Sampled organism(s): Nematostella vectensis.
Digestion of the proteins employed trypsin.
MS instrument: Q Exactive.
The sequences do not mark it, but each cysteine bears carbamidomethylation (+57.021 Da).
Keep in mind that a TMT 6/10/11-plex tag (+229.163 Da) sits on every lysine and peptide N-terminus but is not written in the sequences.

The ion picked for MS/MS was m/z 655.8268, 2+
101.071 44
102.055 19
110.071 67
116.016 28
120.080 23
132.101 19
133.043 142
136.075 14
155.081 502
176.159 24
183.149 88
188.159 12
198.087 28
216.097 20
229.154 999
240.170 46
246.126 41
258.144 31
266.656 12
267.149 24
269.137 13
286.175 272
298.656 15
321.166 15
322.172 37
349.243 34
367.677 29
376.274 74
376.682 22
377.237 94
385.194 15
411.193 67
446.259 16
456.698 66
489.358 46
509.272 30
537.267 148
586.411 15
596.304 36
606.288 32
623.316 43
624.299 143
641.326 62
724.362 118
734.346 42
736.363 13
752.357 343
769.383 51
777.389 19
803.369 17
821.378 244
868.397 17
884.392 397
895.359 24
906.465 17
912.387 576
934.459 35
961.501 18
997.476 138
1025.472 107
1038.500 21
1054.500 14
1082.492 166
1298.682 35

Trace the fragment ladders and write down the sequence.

Precursor at m/z 655.8268 and 2+, hence neutral mass 1309.639 Da.

y series, reading in from the C-terminus, initial value water plus a proton (19.018):
y1 132.101: +113.083 = L/I
y2 229.154: +97.053 = P
y3 286.175: +57.021 = G
Taking the last y ion from MH+ leaves 1024.47 = an unread stretch

b-ion series, N-terminus onward, starting at 1.007 (a proton):
b1 377.237: +376.230 = F with the terminal +229.16
b2 537.267: +160.030 = C(+57.02)
b3 624.299: +87.032 = S
b4 752.357: +128.058 = Q
b5 912.387: +160.030 = C(+57.02)
b6 1025.472: +113.085 = L/I
b7 1082.492: +57.020 = G
Last b ion to MH+ minus water: 210.14 = tentatively L/I + P, order unknown

The peptide FCSQCIGPI is the match, with a theoretical mass of 1309.636 Da. Telling L from I takes more than these masses.

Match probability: 99%
Explained peaks: 132.101 y1, 229.154 y2, 286.175 y3, 377.237 b1, 537.267 b2, 624.299 b3, 752.357 b4, 912.387 b5, 1025.472 b6, 1082.492 b7, 606.288 b3-H2O, 734.346 b4-H2O, 895.359 b5-NH3, 349.243 a1, 509.272 a2, 596.304 a3, 724.362 a4, 884.392 a5, 997.476 a6, 1054.500 a7, 155.081 int. GP, 198.087 int. SQ-H2O, 216.097 int. SQ, 101.071 immonium Q, 120.080 immonium F, 133.043 immonium C(cam)